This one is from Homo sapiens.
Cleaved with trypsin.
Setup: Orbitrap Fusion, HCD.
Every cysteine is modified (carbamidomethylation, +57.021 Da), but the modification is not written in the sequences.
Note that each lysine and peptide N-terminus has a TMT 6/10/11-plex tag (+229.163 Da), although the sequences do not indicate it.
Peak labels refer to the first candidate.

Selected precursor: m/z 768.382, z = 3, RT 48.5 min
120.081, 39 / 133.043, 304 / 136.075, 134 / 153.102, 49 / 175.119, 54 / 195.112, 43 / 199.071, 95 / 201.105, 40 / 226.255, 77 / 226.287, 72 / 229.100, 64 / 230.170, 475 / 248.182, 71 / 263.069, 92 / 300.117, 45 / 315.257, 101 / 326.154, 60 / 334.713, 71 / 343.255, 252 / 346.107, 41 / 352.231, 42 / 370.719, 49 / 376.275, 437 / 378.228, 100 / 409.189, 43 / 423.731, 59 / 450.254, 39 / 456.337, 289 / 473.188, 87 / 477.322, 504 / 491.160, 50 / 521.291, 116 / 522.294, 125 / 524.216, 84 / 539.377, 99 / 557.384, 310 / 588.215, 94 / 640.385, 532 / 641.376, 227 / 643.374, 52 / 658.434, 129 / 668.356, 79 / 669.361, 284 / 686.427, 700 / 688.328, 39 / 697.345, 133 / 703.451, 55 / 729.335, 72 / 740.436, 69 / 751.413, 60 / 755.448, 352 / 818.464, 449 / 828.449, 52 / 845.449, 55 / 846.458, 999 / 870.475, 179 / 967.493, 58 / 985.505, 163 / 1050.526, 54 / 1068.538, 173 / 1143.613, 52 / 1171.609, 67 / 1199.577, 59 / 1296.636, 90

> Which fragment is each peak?
376.275 = y1, 477.322 = y2, 640.385 = y3, 870.475 = y5, 985.505 = y6, 343.255 = b1, 456.337 = b2, 557.384 = b3, 686.427 = b4, 846.458 = b5, 1171.609 = b8, 751.413 = y4-H2O, 967.493 = y6-H2O, 1068.538 = y7-CH4SO, 1199.577 = y8-CH4SO, 1296.636 = y9-CH4SO, 539.377 = b3-H2O, 828.449 = b5-H2O, 315.257 = a1, 658.434 = a4, 818.464 = a5, 1143.613 = a8, 195.112 = int PP, 201.105 = int PM-CO, 229.100 = int PM, 263.069 = int M[+15.9949]D, 326.154 = int PPM, 473.188 = int PPMM[+15.9949], 491.160 = int PMM[+15.9949]D, 588.215 = int PPMM[+15.9949]D, 133.043 = imm C(cam), 136.075 = imm Y, 230.170 = tag ion

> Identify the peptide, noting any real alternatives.
LLTECPPMM[+15.9949]DTEYTK (good); else LLTECPPM[+15.9949]MDTEYTK (speculative)
These differ only in where the modification sits.